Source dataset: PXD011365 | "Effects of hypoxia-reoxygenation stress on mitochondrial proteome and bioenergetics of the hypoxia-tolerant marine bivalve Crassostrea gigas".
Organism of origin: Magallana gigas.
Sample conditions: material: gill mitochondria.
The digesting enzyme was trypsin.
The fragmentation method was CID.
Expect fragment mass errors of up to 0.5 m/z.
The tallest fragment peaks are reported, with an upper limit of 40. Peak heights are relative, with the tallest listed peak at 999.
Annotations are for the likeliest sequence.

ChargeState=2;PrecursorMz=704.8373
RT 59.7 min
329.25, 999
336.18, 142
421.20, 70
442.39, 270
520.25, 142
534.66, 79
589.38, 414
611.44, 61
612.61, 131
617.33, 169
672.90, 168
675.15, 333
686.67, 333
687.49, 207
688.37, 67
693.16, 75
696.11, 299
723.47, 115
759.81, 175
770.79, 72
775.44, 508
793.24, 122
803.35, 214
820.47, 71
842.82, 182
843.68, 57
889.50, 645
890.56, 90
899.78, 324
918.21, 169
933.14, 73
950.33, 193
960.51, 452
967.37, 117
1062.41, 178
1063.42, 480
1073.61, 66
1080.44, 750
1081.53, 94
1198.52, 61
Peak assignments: 329.25 (y3), 442.39 (y4), 589.38 (y5), 775.44 (y6), 889.50 (y7), 960.51 (y8), 1073.61 (y9), 336.18 (b3), 520.25 (b5), 820.47 (b7), 967.37 (b8), 1080.44 (b9), 617.33 (b6-NH3), 803.35 (b7-NH3), 950.33 (b8-NH3), 421.20 (a4), 696.11 (p-H2O^2+), 890.56 (y7 M+1), 1081.53 (b9 M+1)
Leading candidate: YGDLANWM[+15.9949]IPGR (99%)
Modified residues: oxidation on M8
Elemental formula: C63H93N17O18S
Calculated mass: 1407.6605 Da
Error: -0.3 ppm
Matched intensity: 62%
Cleavages seen: 7 of 11
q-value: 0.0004
Neutral mass: 1407.660 Da
Stretches of unproven order: Y1-D3, P10-R12